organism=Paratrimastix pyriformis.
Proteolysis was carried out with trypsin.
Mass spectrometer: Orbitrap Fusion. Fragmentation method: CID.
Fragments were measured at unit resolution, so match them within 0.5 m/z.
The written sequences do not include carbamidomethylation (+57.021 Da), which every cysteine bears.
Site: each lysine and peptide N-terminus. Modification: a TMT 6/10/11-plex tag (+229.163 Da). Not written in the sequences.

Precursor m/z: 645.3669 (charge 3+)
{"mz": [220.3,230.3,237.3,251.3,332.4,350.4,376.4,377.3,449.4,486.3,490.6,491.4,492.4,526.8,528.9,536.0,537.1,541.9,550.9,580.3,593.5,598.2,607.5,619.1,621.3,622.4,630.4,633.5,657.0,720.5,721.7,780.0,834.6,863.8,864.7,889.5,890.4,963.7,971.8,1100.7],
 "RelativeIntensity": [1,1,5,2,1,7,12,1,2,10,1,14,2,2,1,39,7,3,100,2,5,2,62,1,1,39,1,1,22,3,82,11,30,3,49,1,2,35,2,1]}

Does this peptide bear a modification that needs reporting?
Negative.

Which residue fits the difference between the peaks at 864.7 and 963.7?
The spacing comes out at 99.0. That corresponds to valine (V), residue mass 99.1.

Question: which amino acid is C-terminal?
Lysine (K)

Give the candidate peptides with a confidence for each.
FGTITDVHIVMDK, 99%

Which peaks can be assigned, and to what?
| m/z | ion |
|---|---|
| 376.4 | y1 |
| 486.3 | y6++ |
| 491.4 | y2 |
| 492.4 | y2 13C |
| 536.0 | y7++ |
| 541.9 | b8-H2O++ |
| 550.9 | b8++ |
| 593.5 | y8++ |
| 607.5 | b9++ |
| 622.4 | y3 |
| 657.0 | b10++ |
| 721.7 | y4 |
| 834.6 | y5 |
| 864.7 | b6 |
| 963.7 | b7 |
| 971.8 | y6 |

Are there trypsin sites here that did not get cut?
None.